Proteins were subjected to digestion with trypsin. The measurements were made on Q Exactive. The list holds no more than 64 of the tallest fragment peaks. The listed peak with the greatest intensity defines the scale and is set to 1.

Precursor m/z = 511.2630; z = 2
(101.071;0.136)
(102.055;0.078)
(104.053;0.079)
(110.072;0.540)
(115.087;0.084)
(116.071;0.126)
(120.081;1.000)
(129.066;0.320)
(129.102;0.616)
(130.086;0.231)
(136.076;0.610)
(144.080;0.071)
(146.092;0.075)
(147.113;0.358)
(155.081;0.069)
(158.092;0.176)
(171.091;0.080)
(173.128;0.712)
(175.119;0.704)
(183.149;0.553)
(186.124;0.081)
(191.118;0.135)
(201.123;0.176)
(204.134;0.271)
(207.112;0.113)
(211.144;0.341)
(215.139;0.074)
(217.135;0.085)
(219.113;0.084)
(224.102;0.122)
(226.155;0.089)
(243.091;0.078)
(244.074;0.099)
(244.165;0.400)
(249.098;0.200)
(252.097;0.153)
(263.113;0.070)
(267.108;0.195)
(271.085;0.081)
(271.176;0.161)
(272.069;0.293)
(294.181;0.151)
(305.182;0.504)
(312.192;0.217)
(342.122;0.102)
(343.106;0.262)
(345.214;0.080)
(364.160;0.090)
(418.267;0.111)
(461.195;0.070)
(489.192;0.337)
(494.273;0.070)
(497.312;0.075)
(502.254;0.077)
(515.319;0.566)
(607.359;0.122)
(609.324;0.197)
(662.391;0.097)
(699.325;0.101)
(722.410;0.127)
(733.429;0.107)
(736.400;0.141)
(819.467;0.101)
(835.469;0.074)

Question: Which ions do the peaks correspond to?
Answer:
* 101.071 = a1
* 120.081 = immonium F
* 129.102 = y1-H2O
* 130.086 = y1-NH3
* 147.113 = y1
* 186.124 = y2-H2O
* 201.123 = y4-NH3 2+
* 204.134 = y2
* 271.085 = b2-H2O
* 272.069 = b2-NH3
* 294.181 = internal-PLT-H2O
* 305.182 = y3
* 312.192 = internal-PLT
* 342.122 = b3-H2O
* 343.106 = b3-NH3
* 418.267 = y4
* 489.192 = b4-H2O
* 497.312 = y5-H2O
* 502.254 = precursor-H2O 2+
* 515.319 = y5
* 662.391 = y6
* 699.325 = b6-H2O
* 733.429 = y7

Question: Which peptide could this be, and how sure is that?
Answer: QC[+57.0215]AFPLTGK
Estimated confidence: secure, 99%

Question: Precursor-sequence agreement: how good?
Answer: Error in ppm: +5.1 (calculated m/z 511.2604).

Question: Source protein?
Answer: Succinyl-CoA:3-ketoacid-coenzyme A transferase (NCU06881, Q7S3H2), residues 455 to 463.